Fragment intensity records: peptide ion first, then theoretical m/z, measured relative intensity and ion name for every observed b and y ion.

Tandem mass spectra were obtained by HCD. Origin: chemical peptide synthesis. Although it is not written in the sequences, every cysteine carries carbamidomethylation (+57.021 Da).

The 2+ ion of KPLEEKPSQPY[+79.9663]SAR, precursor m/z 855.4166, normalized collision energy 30
175.119 5 y1
226.155 4 b2
339.239 10 b3
468.282 5 b4
597.324 19 b5
673.271 22 y5
725.419 37 b6
742.843 21 y12^2
791.369 48 y13^2
985.414 100 y8
1037.563 10 b9
1113.509 17 y9
1242.551 9 y10
1371.594 9 y11
1484.678 3 y12

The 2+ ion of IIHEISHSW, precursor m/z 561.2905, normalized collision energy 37
205.097 100 y1
227.175 9 b2
292.129 59 y2
364.234 27 b3
429.188 27 y3
448.206 39 y7^2
493.277 29 b4
516.220 14 y4
606.361 16 b5
629.304 21 y5
693.393 15 b6
758.347 24 y6
830.452 9 b7
895.406 36 y7

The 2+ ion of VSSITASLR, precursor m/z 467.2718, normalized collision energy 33
175.119 21 y1
187.108 18 b2
274.140 3 b3
288.203 4 y2
375.235 13 y3
446.272 27 y4
547.320 100 y5
660.404 27 y6
747.436 96 y7
834.468 78 y8

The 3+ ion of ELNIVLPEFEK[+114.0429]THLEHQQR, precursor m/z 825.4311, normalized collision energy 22
175.119 2 y1
243.134 6 b2
357.177 28 b3
470.261 18 b4
568.295 2 y4
569.329 16 b5
682.413 8 b6
697.338 3 y5
783.892 2 y11^2
810.422 1 y6
848.414 2 y12^2
896.940 100 y13^2
947.481 2 y7
953.482 59 y14^2
953.999 95 b15^2
1003.016 62 y15^2
1048.528 2 y8
1059.558 9 y16^2
1116.580 12 y17^2